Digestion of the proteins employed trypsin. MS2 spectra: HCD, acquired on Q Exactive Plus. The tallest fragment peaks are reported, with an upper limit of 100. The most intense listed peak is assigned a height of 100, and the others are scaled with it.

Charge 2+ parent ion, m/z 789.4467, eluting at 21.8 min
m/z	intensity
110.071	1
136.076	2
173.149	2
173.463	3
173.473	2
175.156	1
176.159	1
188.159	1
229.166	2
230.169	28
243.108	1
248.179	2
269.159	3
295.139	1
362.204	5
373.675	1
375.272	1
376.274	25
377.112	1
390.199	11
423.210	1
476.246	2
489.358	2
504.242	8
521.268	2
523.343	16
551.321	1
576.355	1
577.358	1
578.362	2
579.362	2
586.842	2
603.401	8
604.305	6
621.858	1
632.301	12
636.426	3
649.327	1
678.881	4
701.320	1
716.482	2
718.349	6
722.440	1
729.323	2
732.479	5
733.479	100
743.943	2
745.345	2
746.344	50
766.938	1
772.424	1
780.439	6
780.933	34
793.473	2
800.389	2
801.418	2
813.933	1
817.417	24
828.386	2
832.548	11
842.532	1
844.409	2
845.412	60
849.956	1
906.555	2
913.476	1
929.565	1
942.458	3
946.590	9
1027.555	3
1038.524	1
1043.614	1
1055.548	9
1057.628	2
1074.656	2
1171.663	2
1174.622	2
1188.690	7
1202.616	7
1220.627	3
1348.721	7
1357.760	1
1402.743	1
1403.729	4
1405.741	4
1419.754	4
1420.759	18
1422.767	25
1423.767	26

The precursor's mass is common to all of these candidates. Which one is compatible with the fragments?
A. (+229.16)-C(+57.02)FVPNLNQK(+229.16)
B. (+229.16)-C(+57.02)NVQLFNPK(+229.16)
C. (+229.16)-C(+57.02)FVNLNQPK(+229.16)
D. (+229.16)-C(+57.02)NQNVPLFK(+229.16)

Option D: (+229.16)-C(+57.02)NQNVPLFK(+229.16). b and y ion matches: 4 for A, 6 for B, 4 for C and 16 for D.

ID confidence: 99%
Ion assignments: 733.479 (y4) | 845.412 (b5) | 746.344 (b4) | 780.933 (prec-NH3++) | 230.169 (cleaved tag) | 376.274 (y1) | 817.417 (a5) | 523.343 (y2) | 632.301 (b3) | 832.548 (y5) | 390.199 (b1) | 1055.548 (b7) | 946.590 (y6) | 504.242 (b2) | 1202.616 (b8) | 1188.690 (y8) | 604.305 (a3) | 718.349 (a4) | 780.439 (prec-H2O++) | 362.204 (a1) | 636.426 (y3) | 942.458 (b6) | 1027.555 (a7) | 1074.656 (y7) | 1174.622 (a8) | 828.386 (b5-NH3) | 1057.628 (y7-NH3) | 476.246 (a2) | 729.323 (b4-NH3) | 1171.663 (y8-NH3) | 1038.524 (b7-NH3) | 243.108 (int(NQ)) | 929.565 (y6-NH3)